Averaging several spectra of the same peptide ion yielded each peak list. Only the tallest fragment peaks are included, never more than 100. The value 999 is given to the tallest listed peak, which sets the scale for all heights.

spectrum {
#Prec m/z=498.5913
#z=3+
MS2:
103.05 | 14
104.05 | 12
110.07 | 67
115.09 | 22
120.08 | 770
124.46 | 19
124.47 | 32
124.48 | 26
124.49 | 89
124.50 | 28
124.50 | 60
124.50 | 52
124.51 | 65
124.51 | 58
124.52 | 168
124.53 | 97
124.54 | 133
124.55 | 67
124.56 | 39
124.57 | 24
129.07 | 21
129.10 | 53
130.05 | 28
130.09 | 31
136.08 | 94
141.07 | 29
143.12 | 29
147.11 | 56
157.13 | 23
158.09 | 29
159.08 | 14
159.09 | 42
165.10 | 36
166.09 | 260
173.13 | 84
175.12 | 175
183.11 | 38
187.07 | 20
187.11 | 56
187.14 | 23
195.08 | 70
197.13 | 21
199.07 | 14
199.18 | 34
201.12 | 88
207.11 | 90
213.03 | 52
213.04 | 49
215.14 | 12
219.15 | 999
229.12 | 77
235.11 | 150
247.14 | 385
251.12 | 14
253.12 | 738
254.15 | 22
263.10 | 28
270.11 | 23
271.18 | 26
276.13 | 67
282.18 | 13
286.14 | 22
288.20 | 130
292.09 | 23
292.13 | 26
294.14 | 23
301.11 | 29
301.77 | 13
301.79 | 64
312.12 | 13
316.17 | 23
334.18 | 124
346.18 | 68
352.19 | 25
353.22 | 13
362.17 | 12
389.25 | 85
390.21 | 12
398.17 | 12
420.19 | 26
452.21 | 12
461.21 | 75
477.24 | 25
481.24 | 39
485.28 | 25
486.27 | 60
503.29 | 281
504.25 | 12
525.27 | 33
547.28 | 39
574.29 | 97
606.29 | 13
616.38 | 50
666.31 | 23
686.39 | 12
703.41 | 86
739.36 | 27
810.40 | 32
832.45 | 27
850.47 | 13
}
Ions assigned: 175.12 y1+ +R; 288.20 y2+ +L; 389.25 y3+ +T; 503.29 y4+ +N; 616.38 y5+ +L; 703.41 y6+ +S; 832.45 y7+ +E; 229.12 b2+ +LD; 504.25 b4+ +FQ; 158.09 y1-NH3+; 271.18 y2-NH3+; 485.28 y4-H2O+; 486.27 y4-NH3+; 686.39 y6-NH3+; 201.12 a2+; 120.08 immonium F
Best match: LDFQGTESLNTLR (prob. 99%)
Mods: none
Formula: C64H104N18O23
Explained intensity: 25%
Protein: Cell division protein FtsX (ftsX, P0AC30)
Residues: 180-192
Organism: Escherichia coli

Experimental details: The sample analysed here came from Escherichia coli. Precursors were fragmented using HCD.